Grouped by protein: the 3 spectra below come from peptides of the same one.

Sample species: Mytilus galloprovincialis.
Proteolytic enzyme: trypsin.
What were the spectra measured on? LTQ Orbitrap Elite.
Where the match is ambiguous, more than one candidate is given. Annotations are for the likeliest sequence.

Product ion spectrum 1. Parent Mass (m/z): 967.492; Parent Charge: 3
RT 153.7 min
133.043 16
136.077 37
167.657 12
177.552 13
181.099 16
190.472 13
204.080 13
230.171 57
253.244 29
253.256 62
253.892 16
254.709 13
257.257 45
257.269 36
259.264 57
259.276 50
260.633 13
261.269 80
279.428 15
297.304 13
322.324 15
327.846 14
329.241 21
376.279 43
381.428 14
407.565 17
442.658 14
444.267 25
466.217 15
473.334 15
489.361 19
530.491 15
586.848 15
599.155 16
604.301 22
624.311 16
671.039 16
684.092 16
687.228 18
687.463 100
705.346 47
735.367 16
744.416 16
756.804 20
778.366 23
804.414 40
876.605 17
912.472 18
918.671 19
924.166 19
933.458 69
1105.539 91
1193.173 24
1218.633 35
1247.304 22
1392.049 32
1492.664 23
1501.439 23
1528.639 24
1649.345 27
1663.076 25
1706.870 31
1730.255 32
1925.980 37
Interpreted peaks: 376.279 is y1, 489.361 is y2, 687.463 is y4, 329.241 is b1, 444.267 is b2, 604.301 is b3, 705.346 is b4, 804.414 is b5, 933.458 is b6, 1105.539 is b8, 1218.633 is b9, 133.043 is Imm-C(cam), 136.077 is Imm-Y, 230.171 is cleaved tag
Sequence: [TMT6plex]-VDC[Carbamidomethyl]TVETALC[Carbamidomethyl]ADNDVTGYPTIK[TMT6plex]
Conf.: 90%

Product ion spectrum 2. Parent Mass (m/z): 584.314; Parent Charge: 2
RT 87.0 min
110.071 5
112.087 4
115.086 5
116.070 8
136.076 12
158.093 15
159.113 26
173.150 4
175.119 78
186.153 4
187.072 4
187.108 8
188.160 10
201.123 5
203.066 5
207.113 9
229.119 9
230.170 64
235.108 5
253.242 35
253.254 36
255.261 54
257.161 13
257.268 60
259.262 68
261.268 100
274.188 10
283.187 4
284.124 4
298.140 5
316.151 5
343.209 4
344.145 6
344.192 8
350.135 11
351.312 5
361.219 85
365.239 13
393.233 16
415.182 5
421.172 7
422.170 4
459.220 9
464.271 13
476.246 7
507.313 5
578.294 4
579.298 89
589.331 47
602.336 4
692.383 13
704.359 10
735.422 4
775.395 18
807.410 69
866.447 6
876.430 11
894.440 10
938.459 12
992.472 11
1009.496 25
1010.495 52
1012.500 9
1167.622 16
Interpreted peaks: 175.119 is y1, 274.188 is y2, 361.219 is y3, 476.246 is y4, 589.331 is y5, 704.359 is y6, 775.395 is y7, 393.233 is b1, 464.271 is b2, 579.298 is b3, 692.383 is b4, 807.410 is b5, 894.440 is b6, 158.093 is y1-NH3, 257.161 is y2-NH3, 343.209 is y3-H2O, 344.192 is y3-NH3, 459.220 is y4-NH3, 876.430 is b6-H2O, 365.239 is a1, 866.447 is a6, 1167.622 is parent, 159.113 is int. SV-CO, 187.072 is int. AD, 187.108 is int. SV, 201.123 is int. DI-CO, 203.066 is int. DS, 229.119 is int. DI, 298.140 is int. IDS-H2O, 316.151 is int. IDS, 344.145 is int. DID, 415.182 is int. ADID, 112.087 is Imm-R-NH3, 136.076 is Imm-Y, 230.170 is cleaved tag
Sequence: [TMT6plex]-YADIDSVR
Conf.: 99%

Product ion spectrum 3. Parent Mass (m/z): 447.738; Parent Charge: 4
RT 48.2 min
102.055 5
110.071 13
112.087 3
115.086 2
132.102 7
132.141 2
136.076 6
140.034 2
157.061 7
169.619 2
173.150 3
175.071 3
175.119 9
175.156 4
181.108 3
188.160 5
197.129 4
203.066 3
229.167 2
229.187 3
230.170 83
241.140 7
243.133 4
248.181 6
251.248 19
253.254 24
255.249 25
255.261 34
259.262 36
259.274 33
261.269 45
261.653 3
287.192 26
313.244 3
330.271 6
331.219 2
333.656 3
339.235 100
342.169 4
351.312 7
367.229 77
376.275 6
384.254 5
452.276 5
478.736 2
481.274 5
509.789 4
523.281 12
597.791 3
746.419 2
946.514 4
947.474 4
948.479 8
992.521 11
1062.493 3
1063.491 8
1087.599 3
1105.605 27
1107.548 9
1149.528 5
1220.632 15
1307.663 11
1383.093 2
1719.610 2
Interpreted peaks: 132.102 is y1, 452.276 is y5^2, 509.789 is y6^2, 1105.605 is y7, 1220.632 is y8, 1307.663 is y9, 367.229 is b1, 481.274 is b2, 241.140 is b2^2, 342.169 is b4^2, 243.133 is y2-H2O, 1087.599 is y7-H2O, 333.656 is b4-NH3^2, 339.235 is a1, 102.055 is Imm-E, 110.071 is Imm-H, 112.087 is Imm-R-NH3, 230.170 is cleaved tag
Sequence: [TMT6plex]-HNSDSDRK[TMT6plex]EEL
Conf.: 99%

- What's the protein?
  Thioredoxin domain-containing protein 5 (MGAL_10B041593, A0A8B6BT38).

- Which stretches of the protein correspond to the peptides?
  VDCTVETALCADNDVTGYPTIK (83-104), YADIDSVR (324-331), HNSDSDRKEEL (507-517).

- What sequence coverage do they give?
  Of the 517 residues in the protein, the peptides cover 41, or 8%.